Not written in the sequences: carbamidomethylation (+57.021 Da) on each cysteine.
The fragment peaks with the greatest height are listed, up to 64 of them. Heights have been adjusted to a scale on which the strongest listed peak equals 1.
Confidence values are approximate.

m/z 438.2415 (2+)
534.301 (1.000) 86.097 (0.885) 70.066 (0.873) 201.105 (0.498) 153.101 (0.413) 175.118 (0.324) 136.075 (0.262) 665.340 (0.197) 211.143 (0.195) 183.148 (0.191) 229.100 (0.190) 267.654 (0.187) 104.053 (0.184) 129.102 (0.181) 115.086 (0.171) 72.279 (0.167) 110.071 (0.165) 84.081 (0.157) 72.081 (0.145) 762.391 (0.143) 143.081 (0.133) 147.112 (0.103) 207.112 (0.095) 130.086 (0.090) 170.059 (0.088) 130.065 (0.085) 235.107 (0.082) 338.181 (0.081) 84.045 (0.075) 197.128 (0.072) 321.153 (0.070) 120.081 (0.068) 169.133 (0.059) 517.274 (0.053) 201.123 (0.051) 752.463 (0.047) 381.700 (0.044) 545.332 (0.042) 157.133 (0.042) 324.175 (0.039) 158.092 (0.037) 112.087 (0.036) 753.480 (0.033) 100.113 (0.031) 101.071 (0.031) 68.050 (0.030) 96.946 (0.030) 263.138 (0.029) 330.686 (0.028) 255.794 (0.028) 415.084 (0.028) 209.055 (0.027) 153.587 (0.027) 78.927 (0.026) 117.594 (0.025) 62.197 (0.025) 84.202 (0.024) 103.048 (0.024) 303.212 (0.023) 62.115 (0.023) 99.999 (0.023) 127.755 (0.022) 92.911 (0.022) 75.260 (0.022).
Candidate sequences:
1) LPMPVYR: very strong, 98%
Mods: none
Chemical formula: C41H66N10O9S
Mass error: -5.8 ppm
Protein: PepSY domain-containing protein (NITMOv2_1615, A0A0K2GAZ8)
Residues: 143-149
Species: Nitrospira moscoviensis
Observed mass: 874.468 Da
Assignments:
- y4, 534.30
- imm. L/I, 86.10
- imm. P, 70.07
- internal-PM-CO, 201.11
- y1, 175.12
- imm. Y, 136.08
- y5, 665.34
- b2, 211.14
- a2, 183.15
- internal-PM, 229.10
- y4(2+), 267.65
- imm. M, 104.05
- imm. V, 72.08
- y6, 762.39
- y2, 338.18
- internal-PV, 197.13
- y2-NH3, 321.15
- internal-PV-CO, 169.13
- y4-NH3, 517.27
- y6(2+), 381.70
- b3-H2O, 324.18
- y1-NH3, 158.09
- imm. R-NH3, 112.09
- internal-VY, 263.14

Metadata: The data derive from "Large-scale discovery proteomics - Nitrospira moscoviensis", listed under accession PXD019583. The sample material stems from Nitrospira moscoviensis. Experimental condition: run type: fraction series; strain: M-1; genome: NZ_CP011801.1; material: cells; medium: NOB mineral salts medium with nitrite; setting: membrane bioreactor, steady state; extract: soluble protein fraction, high pH reversed-phase fractionated; fraction: high pH fraction 5. Enzyme used for proteolysis: trypsin. Measured on Q Exactive.